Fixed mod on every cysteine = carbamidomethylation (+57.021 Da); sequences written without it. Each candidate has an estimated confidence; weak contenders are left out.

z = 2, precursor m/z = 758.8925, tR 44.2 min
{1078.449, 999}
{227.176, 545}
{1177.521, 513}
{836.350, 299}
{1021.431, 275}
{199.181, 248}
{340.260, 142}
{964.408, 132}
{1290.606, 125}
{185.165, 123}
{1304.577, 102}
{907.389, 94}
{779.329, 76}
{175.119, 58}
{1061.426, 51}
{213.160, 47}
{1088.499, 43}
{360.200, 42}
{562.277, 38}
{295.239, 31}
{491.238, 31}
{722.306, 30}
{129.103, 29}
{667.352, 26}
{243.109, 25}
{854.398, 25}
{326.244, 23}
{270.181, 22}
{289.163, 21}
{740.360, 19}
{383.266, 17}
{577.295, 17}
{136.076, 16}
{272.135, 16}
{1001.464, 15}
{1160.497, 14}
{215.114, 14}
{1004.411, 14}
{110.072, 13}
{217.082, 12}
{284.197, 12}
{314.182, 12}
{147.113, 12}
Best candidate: ILIVGGGAGGCAMANR (almost certain)
Chemical formula: C62H109N21O19S2 | Calculated monoisotopic mass: 1515.7650 Da | Share of listed intensity explained: 91% | Source protein: Sulfide:quinone oxidoreductase, mitochondrial (A0A3Q0KGN3) | Order not shown by the fragments: none
Peak identities:
- 175.12: y1
- 289.16: y2
- 360.20: y3
- 491.24: y4
- 562.28: y5
- 722.31: y6
- 779.33: y7
- 836.35: y8
- 907.39: y9
- 964.41: y10
- 1021.43: y11
- 1078.45: y12
- 1177.52: y13
- 1290.61: y14
- 227.18: b2
- 340.26: b3
- 272.14: y2-NH3
- 1004.41: y11-NH3
- 1061.43: y12-NH3
- 1160.50: y13-NH3
- 199.18: a2
- 185.17: internal IV-CO
- 213.16: internal IV
- 243.11: internal GGGA
- 270.18: internal IVG
- 326.24: internal LIV
- 383.27: internal LIVG

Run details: The material is from Schistosoma mansoni. Conditions of this sample: material: esophageal fragment; time: adult, 45 days after mouse infection. The digesting enzyme was trypsin.